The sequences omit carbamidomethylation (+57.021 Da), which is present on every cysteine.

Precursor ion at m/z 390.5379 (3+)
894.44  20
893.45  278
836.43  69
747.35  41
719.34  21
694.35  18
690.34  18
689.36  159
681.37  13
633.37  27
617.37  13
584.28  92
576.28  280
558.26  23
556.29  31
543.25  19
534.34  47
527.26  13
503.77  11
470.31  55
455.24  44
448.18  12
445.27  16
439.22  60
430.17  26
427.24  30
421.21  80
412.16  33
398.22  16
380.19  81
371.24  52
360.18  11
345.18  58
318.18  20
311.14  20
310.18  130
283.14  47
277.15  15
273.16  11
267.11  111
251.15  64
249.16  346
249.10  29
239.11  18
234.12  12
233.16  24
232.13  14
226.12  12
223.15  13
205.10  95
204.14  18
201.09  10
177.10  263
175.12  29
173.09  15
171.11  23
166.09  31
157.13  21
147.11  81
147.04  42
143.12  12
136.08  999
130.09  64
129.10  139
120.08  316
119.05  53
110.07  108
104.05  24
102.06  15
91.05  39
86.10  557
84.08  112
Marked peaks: imm Y 136.08, imm L/I 86.10, a(2) 249.16, imm F 120.08, y(4) 576.28, y(7) 893.45, GF-28 internal 177.10, y(5) 689.36, y(1)-18 129.10, y(2) 310.18, imm K-17 84.08, HE internal 267.11, imm H 110.07, GF internal 205.10, LHE internal 380.19, y(1) 147.11, y(3)-18 421.21, y(6) 836.43, y(1)-17 130.09, LH internal 251.15, y(3) 439.22, y(5)^2+ 345.18, GFLH internal 455.24, HEY-18 internal 412.16, HE-18 internal 249.10, HEY internal 430.17, IG internal 171.11, y(4)-18 558.26, IGF internal 318.18, HE-28 internal 239.11, FLH internal 398.22, b(2) 277.15, imm E 102.06, LH-28 internal 223.15, FLHE internal 527.26, IG-28 internal 143.12, y(8)^2+ 503.77
Sequence: YIGFLHEYK, 0.99
Modifications: none | Elemental formula: C58H80N12O14 | Theoretical neutral mass: 1168.5917 Da | Precursor mass error: +0.1 ppm | Bond coverage: 8 of 8 | Protein match: ribonuclease Z (SMACR_05302, A0A8S9A0I5) | Protein positions: 870-878 | Taxon: Sordaria macrospora | Observed mass: 1168.592 Da | Order not fixed by the main ion series: none

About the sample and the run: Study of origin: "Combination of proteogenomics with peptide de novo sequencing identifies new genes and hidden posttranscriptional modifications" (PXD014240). Sample from Sordaria macrospora. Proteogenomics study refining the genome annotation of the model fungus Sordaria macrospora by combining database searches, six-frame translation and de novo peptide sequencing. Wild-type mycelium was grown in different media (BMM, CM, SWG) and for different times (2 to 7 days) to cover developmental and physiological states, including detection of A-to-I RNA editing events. The proteins were cleaved with trypsin.